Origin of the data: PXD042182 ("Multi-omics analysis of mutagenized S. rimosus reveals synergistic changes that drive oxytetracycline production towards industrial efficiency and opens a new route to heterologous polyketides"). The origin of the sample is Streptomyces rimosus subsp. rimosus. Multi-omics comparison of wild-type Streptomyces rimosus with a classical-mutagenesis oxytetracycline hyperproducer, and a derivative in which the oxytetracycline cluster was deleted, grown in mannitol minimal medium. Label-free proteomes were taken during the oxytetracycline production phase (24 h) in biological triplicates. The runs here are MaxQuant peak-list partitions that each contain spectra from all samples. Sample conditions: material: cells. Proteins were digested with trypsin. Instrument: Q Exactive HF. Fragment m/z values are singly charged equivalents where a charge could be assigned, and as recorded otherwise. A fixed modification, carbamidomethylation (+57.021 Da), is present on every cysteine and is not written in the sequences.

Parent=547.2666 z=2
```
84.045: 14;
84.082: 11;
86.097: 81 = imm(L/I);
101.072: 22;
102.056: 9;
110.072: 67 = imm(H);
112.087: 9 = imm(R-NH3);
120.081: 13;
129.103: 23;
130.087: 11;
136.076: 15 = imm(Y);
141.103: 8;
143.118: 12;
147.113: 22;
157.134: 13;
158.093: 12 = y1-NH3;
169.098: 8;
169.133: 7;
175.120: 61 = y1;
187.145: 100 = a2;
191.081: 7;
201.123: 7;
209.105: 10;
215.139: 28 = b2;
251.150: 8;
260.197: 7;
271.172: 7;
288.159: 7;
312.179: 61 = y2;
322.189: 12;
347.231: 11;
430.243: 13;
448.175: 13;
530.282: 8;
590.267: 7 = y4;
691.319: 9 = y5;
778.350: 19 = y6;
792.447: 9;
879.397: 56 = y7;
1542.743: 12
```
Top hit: TLTSTYDHR
Reliability: 0.99
Could also be: nothing close
Modified residues: none; Monoisotopic mass: 1092.5200 Da; Precursor error: -1.2 ppm; Backbone bonds with an ion: 6 of 8; Measured neutral mass: 1092.519 Da